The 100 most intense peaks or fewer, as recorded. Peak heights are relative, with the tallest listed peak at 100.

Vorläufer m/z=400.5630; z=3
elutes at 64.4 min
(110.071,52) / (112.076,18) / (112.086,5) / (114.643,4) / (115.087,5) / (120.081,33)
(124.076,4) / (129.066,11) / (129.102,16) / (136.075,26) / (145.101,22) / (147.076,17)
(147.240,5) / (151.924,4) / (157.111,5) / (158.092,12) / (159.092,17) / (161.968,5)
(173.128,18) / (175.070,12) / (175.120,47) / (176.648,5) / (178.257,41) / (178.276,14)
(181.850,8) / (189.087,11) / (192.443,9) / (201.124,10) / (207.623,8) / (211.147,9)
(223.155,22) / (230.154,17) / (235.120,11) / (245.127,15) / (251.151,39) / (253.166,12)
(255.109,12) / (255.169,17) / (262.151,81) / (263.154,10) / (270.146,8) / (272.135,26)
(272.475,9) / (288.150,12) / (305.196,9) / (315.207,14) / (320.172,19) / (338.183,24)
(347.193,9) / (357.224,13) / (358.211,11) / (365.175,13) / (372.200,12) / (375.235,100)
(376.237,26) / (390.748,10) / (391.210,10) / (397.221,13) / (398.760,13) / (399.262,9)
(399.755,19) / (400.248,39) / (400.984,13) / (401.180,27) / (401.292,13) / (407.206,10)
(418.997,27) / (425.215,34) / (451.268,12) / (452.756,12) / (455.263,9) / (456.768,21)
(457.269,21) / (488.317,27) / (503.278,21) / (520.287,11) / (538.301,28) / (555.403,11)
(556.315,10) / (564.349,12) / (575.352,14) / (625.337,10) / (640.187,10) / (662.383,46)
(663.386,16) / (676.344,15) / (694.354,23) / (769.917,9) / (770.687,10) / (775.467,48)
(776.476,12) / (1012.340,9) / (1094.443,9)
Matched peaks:
* 175.120 = y1 +R
* 262.151 = y2 +S
* 375.235 = y3 +I
* 488.317 = y4 +L
* 575.352 = y5 +S
* 662.383 = y6 +S
* 775.467 = y7 +L
* 456.768 = y8++ +H
* 175.070 = b2 +SS
* 288.150 = b3 +I
* 425.215 = b4 +H
* 538.301 = b5 +L
* 625.337 = b6 +S
* 158.092 = y1-NH3
* 245.127 = y2-NH3
* 357.224 = y3-H2O
* 358.211 = y3-NH3
* 270.146 = b3-H2O
* 407.206 = b4-H2O
* 520.287 = b5-H2O
* 694.354 = b7-H2O
* 147.076 = a2
* 397.221 = a4
* 173.128 = SI-CO internal
* 201.124 = SI internal
* 223.155 = IH-CO internal
* 251.151 = IH internal
* 320.172 = SIH-H2O internal
* 338.183 = SIH internal
* 451.268 = SIHL internal
* 110.071 = H immonium
* 112.086 = R-NH3 immonium
* 263.154 = y2 M+1
* 376.237 = y3 M+1
* 457.269 = y8++ M+1
* 663.386 = y6 M+1
* 776.476 = y7 M+1
Interpretation: SSIHLSSLISR
Confidence: 99%
Next best: none
Modified residues: none
Molecular formula: C51H90N16O17
Error: +0.2 ppm
Source protein: Cysteine-rich protein 2-binding protein (KAT14, Q9H8E8)
Residues: 3-13

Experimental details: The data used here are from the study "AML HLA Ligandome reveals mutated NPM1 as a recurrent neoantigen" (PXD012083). The specimen is from Homo sapiens. The study profiles HLA class I and class II (HLA-DR) ligandomes of primary acute myeloid leukemia tumor samples and two AML cell lines to look for endogenous neoantigens from recurrent shared mutations such as NPM1. Thirteen patient PBMC samples were each measured three times with complementary acquisition methods on an Orbitrap Elite, and the cell lines were measured on a Fusion Lumos. Sample conditions: clinical group: acute myeloid leukemia; extract: HLA-bound peptides (immunoprecipitation). Data were acquired on peptides that had not been treated with a protease. For these spectra the fragmentation method was HCD.